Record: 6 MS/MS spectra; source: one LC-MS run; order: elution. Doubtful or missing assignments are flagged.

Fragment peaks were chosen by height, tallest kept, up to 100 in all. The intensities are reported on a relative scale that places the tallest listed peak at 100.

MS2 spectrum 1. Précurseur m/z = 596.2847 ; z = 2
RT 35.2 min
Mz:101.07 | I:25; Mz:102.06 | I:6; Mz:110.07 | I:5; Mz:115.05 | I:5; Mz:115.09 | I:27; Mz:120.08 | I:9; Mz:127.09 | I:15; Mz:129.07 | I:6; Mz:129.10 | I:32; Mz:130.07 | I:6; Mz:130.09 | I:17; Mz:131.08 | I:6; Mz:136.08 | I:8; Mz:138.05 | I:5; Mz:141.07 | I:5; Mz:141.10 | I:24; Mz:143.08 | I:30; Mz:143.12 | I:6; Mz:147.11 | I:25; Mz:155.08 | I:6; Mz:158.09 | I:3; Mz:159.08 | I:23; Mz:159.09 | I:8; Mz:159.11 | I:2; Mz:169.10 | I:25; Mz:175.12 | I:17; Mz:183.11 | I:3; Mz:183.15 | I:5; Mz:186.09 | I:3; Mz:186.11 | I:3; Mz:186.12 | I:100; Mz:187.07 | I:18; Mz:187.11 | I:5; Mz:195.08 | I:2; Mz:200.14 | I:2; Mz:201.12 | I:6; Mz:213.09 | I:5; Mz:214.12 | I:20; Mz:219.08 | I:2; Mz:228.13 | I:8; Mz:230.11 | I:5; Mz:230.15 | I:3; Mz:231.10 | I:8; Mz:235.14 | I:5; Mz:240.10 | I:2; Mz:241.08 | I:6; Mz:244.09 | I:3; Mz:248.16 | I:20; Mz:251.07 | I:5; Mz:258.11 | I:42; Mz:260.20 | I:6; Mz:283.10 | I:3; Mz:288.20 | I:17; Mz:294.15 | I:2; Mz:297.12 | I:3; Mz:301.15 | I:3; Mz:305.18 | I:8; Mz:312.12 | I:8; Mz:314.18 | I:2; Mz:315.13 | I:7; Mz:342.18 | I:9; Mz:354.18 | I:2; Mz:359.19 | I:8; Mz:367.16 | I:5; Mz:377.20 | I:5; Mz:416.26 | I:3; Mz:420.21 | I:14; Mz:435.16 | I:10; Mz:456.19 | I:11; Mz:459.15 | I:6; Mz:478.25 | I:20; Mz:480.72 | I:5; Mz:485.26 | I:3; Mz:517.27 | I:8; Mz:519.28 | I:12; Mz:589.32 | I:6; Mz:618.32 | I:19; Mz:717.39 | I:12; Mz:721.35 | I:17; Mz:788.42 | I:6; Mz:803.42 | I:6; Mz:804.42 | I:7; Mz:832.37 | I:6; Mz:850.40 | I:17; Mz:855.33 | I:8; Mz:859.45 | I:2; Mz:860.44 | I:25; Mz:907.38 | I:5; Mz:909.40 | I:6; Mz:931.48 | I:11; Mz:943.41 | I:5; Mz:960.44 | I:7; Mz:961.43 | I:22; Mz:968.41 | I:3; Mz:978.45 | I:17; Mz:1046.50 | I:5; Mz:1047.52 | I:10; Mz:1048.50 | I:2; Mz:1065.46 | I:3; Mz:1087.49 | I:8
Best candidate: NVQEGWTETK
Probability: 0.99
Next best: -
Bond coverage: 7 of 9
Observed mass: 1190.555 Da
Assigned peaks: Q immonium at 101.07, E immonium at 102.06, y1-H2O at 129.10, y1-NH3 at 130.09, y1 at 147.11, W immonium at 159.09, a2 at 186.12, b2 at 214.12, y2-H2O at 230.15, y2 at 248.16, QEG-H2O internal at 297.12, a3 at 314.18, QEG internal at 315.13, b3 at 342.18, y3-H2O at 359.19, y3 at 377.20, y4 at 478.25, y8-H2O 2+ at 480.72, y6 at 721.35, y7 at 850.40, y8-H2O at 960.44, y8-NH3 at 961.43, y8 at 978.45

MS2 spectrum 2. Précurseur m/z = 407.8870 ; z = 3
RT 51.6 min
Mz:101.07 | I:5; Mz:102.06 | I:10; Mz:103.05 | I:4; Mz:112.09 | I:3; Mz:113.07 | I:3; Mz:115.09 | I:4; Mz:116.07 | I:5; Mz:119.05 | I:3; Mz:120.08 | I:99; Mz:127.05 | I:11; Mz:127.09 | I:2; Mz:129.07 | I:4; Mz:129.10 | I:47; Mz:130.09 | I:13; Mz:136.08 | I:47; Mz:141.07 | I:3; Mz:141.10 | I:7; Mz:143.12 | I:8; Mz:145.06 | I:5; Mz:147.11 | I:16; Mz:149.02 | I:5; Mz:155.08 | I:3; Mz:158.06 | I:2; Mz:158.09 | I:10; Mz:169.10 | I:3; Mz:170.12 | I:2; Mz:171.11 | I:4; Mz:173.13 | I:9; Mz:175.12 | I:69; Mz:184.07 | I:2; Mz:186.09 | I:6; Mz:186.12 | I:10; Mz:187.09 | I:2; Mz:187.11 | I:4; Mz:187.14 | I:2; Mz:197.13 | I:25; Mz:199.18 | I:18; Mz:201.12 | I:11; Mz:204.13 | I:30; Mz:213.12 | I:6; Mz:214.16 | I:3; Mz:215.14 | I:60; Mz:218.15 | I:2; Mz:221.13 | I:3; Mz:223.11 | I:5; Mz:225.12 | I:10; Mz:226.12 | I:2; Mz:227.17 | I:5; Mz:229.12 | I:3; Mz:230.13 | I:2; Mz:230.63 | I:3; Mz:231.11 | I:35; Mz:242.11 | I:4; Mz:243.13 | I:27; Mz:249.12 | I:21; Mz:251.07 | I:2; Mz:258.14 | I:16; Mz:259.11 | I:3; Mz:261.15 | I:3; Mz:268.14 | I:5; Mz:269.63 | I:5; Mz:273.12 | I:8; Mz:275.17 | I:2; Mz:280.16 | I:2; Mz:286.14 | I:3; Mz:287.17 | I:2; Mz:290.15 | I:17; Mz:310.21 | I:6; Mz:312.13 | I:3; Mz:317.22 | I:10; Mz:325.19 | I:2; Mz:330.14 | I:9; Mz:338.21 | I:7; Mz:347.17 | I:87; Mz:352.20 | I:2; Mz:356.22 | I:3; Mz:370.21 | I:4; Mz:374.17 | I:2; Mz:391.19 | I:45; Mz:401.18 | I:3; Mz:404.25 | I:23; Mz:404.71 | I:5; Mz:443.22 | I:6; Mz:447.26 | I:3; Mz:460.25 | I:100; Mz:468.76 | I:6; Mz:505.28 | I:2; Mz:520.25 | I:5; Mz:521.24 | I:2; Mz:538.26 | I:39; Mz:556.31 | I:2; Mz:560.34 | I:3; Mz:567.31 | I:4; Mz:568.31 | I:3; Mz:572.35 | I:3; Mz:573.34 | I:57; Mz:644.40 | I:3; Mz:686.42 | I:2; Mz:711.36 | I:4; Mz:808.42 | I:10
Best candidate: [Carbamidomethyl]-DLKPGSYSLGK
Probability: 0.30
Next best: D[Carbamidomethyl]LKPGSYSLGK 0.30; none of these 0.40
These differ only in where the modification sits.
Observed mass: 1220.639 Da
Assigned peaks, assuming the first: y1-H2O at 129.10, y1-NH3 at 130.09, Y immonium at 136.08, a1 at 145.06, y1 at 147.11, y2-H2O at 186.12, y2-NH3 at 187.11, y2 at 204.13, PGS internal at 242.11, a2 at 258.14, b2 at 286.14, y3 at 317.22, KPGS internal at 370.21, y4 at 404.25, y8 2+ at 404.71, y9-NH3 2+ at 460.25, y9 2+ at 468.76, y5 at 567.31, b5 at 568.31, y7 at 711.36, y8 at 808.42

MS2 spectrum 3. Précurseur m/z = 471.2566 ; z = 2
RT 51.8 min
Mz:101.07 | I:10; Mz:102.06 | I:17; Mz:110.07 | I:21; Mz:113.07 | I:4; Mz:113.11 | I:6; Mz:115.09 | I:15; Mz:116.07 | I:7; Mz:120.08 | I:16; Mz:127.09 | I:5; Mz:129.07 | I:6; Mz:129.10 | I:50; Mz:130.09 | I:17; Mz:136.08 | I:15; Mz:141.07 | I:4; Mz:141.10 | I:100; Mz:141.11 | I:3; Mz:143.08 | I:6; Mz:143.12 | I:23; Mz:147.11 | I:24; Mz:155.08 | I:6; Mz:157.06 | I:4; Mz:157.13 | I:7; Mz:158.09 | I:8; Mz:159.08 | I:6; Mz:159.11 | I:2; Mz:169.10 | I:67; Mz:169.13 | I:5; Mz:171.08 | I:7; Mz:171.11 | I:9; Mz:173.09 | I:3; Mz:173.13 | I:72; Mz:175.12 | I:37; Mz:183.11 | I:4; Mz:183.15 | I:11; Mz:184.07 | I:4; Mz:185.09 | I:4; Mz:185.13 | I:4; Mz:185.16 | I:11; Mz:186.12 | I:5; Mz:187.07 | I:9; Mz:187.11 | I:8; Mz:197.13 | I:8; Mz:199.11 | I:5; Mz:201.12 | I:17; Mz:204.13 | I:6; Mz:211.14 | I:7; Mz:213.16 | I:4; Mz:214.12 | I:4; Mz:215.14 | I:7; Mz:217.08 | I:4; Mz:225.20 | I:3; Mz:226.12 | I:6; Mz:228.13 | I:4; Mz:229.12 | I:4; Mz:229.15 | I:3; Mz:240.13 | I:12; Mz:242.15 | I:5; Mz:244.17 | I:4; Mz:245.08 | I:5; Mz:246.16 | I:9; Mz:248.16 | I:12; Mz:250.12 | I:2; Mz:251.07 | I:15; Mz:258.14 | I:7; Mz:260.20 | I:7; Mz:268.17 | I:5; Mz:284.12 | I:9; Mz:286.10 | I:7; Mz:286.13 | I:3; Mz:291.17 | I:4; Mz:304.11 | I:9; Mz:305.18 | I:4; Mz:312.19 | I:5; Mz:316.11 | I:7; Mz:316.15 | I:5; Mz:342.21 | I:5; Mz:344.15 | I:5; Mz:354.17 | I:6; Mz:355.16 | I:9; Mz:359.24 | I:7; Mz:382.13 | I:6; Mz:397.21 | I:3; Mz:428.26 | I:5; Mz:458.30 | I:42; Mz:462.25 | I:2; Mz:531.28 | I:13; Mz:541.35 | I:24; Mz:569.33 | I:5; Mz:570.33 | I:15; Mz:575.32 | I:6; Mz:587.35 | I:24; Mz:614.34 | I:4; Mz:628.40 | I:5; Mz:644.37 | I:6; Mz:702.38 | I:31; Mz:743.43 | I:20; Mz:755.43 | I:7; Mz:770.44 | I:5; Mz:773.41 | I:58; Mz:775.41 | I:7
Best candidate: [Delta:H(2)C(2)]-AAADEVLAR
Probability: 0.85
Next best: none of these 0.15
Bond coverage: 6 of 8
Observed mass: 940.499 Da
Assigned peaks: E immonium at 102.06, a2 at 141.10, y1-NH3 at 158.09, b2 at 169.10, y1 at 175.12, b3 at 240.13, y2 at 246.16, ADE internal at 316.11, y3-NH3 at 342.21, DEV internal at 344.15, b4 at 355.16, y3 at 359.24, p-H2O 2+ at 462.25, y5-H2O at 569.33, y5 at 587.35, y6 at 702.38, y7 at 773.41

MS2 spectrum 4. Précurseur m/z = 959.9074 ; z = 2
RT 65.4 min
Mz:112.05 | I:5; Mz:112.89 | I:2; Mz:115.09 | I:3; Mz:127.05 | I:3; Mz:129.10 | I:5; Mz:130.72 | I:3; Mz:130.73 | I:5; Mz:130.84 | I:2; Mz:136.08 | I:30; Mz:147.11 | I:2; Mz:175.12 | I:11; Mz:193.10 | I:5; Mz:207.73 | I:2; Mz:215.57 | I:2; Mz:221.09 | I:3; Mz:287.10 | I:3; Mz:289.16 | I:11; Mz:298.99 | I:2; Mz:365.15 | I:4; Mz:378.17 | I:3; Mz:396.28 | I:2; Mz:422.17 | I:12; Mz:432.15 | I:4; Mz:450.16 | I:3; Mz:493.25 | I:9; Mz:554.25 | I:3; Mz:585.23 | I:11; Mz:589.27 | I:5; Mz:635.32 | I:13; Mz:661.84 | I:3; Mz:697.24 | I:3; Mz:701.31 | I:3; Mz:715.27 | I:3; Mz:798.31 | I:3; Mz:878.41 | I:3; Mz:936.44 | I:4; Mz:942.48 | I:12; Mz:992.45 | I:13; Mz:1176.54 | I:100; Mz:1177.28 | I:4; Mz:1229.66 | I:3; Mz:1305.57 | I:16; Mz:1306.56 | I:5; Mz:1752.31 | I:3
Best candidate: YGN[Deamidated]GGYEPSGGGGEAAGFGGR at M+1
Probability: 0.90
Next best: -
Bond coverage: 10 of 20
Observed mass: 1917.800 Da (M+1 peak)
Assigned peaks: Y immonium at 136.08, y1 at 175.12, a2 at 193.10, b2 at 221.09, y3 at 289.16, a5 at 422.17, b5-H2O at 432.15, b5 at 450.16, y5 at 493.25, y7 at 635.32, y10 at 878.41, y12 at 992.45, y14 at 1176.54, y15 at 1305.57

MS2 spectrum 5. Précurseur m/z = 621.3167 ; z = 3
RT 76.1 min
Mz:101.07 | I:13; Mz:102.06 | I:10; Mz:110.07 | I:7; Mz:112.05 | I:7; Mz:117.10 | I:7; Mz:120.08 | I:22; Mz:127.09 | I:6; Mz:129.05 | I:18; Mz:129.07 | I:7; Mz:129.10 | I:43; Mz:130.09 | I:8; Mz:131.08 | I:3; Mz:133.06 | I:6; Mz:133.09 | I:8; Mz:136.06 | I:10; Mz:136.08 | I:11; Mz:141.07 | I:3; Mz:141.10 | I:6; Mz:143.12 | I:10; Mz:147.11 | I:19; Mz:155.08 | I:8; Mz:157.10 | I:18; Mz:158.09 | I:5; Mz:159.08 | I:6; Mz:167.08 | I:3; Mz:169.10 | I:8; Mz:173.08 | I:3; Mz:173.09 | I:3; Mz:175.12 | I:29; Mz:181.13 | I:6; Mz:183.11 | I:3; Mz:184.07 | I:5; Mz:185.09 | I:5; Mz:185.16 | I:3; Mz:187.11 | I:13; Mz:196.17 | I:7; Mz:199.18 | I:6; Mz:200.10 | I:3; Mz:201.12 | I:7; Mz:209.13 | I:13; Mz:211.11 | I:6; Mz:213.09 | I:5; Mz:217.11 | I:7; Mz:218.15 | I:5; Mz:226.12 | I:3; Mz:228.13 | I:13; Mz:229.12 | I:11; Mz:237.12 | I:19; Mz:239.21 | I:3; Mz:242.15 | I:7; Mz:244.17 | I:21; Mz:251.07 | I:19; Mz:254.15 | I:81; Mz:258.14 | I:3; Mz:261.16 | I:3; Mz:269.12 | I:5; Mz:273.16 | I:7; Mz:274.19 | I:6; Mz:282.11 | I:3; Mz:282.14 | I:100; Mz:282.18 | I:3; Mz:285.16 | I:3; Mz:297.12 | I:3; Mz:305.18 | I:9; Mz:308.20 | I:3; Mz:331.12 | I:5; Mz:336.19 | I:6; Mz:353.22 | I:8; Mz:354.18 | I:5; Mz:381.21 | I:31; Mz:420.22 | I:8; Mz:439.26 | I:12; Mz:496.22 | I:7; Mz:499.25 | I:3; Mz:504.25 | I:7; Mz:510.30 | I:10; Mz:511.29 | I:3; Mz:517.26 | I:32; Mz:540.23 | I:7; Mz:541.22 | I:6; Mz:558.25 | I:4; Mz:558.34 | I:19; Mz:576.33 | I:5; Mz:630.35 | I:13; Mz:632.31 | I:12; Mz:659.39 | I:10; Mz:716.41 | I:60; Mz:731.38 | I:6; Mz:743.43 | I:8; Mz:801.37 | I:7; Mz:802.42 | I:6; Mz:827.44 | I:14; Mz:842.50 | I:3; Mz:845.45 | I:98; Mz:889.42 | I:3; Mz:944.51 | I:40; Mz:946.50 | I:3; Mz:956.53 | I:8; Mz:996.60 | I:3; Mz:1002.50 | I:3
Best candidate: VQASGDVTM[Oxidation]GGVLLPDSAK at M+1
Probability: 0.99
Next best: -
Bond coverage: 10 of 18
Observed mass: 1860.928 Da (M+1 peak)
Assigned peaks: Q immonium at 101.07, y1-H2O at 129.10, y1-NH3 at 130.09, y1 at 147.11, y2-NH3 at 201.12, b2-NH3 at 211.11, y2 at 218.15, b2 at 228.13, b3-NH3 at 282.14, y3 at 305.18, ASGD internal at 331.12, LLPD internal at 439.26, y5-H2O at 499.25, y5 at 517.26, b6 at 558.25, y6 at 630.35, y7 at 743.43, y8 at 842.50, y10 at 956.53

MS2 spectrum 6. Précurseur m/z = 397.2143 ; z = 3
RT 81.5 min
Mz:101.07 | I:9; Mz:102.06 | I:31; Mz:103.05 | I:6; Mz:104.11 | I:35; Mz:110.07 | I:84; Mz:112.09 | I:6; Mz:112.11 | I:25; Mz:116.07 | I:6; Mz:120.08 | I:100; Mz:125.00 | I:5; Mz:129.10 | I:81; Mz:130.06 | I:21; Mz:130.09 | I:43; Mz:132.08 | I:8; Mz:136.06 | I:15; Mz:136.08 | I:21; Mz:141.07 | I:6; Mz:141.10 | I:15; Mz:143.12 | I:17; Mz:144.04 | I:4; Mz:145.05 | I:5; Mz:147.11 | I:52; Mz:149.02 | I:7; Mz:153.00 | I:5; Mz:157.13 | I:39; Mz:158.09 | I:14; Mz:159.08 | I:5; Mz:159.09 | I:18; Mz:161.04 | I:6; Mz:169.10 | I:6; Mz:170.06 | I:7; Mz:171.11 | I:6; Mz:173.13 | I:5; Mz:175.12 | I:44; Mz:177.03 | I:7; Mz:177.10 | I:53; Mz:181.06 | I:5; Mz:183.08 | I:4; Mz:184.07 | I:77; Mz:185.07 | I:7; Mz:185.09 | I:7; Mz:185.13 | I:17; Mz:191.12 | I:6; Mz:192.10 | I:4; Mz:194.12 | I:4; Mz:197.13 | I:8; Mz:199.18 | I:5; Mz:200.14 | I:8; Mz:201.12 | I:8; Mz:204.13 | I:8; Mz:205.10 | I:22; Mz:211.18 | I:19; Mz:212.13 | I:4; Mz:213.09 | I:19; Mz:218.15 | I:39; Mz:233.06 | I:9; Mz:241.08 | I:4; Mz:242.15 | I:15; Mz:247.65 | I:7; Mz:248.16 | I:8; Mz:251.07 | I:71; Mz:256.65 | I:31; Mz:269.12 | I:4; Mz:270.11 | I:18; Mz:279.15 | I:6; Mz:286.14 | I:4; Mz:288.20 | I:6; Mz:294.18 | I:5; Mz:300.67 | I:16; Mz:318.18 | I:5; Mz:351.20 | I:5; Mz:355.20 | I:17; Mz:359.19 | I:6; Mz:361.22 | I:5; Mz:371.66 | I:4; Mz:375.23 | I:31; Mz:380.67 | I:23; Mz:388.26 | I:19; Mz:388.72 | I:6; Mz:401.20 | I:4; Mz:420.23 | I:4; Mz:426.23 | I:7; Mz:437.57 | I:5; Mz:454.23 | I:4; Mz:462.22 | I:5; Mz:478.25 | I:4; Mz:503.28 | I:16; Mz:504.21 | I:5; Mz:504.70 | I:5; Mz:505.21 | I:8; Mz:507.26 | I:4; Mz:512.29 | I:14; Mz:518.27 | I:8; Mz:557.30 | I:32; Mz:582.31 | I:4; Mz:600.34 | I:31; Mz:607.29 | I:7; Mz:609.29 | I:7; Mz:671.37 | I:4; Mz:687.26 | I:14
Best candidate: ALGFEAPDGLAK at M+1
Probability: 0.99
Next best: -
Bond coverage: 8 of 11
Observed mass: 1188.621 Da (M+1 peak)
Assigned peaks: E immonium at 102.06, F immonium at 120.08, y1-H2O at 129.10, y1-NH3 at 130.09, y1 at 147.11, a2 at 157.13, b2 at 185.13, y2-H2O at 200.14, y2-NH3 at 201.12, y2 at 218.15, b3 at 242.15, PDG internal at 270.11, DGL internal at 286.14, y6 2+ at 300.67, LGF internal at 318.18, y4 at 388.26, PDGLA internal at 454.23, y5 at 503.28, b5 at 518.27, y6 at 600.34, y7 at 671.37

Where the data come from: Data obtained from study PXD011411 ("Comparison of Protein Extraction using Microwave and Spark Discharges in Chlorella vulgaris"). Sample origin: Chlorella vulgaris. The study compares protein extraction from the green alga Chlorella vulgaris by classical microwave treatment and by a self-developed spark discharge (plasma), and looks at protein modifications to judge which method is gentler. Proteins were recovered from the supernatant and the pellet, processed either directly after treatment or after 2 h incubation on ice. Sample details: material: whole cells; treatment: spark discharge; extract: pellet; time: directly processed. The proteins were cleaved with trypsin. Instrument = Q Exactive; fragmentation = HCD.